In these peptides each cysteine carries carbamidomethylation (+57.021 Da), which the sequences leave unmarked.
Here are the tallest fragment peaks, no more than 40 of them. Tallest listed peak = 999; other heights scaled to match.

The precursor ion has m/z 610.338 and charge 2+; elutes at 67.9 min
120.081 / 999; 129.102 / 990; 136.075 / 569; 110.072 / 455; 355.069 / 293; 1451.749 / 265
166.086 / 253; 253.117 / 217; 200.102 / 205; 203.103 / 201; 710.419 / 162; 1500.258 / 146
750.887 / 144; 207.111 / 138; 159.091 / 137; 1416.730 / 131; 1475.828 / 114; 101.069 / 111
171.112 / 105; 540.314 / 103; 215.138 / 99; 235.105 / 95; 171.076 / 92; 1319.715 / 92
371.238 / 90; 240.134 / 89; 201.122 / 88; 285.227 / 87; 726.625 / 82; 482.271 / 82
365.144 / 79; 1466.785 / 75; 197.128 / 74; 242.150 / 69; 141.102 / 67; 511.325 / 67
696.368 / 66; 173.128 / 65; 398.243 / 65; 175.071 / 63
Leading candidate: AQLGAVVAVASSF
Confidence: 90%
Mods: none
Molecular formula: C55H90N14O17
Share of listed intensity explained: 30%
Backbone bonds with an ion: 5 of 12
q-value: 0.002
Observed mass: 1218.661 Da
Peak labels: {"imm(Q)": 101.069, "imm(F)": 120.081, "y1": 166.086, "b2": 200.102, "y2-H2O": 235.105, "internal LGA": 242.150, "y2": 253.117, "b6": 540.314, "b8": 710.419}

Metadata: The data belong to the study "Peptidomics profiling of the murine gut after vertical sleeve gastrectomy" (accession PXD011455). The sample was taken from Mus musculus. Experimental condition: extract: 80% acetonitrile supernatant, HLB solid phase extraction, reduced and alkylated peptides. These peptides were analyzed without prior protease digestion. Recorded on Q Exactive.